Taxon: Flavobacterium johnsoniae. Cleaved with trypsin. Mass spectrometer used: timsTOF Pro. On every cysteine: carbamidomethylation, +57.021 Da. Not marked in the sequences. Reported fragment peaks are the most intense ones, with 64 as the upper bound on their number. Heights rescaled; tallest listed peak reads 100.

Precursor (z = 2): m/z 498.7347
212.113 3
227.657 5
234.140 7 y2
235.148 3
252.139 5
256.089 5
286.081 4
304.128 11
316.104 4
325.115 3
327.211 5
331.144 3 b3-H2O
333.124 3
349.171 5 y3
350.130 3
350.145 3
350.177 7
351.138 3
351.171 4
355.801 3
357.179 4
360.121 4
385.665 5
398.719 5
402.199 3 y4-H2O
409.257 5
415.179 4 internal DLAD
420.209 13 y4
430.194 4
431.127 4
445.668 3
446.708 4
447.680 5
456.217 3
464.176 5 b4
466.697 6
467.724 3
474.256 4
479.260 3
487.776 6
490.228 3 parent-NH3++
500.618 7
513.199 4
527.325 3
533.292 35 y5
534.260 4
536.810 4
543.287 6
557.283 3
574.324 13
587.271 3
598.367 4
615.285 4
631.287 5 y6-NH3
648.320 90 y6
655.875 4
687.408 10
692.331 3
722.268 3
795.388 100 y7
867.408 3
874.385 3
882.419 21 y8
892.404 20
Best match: NSFDLADSK
Chance of being right: 0.99
Explained intensity: 55%
Bonds covered: 7 of 8
Peptide ends: one end was not made by the enzyme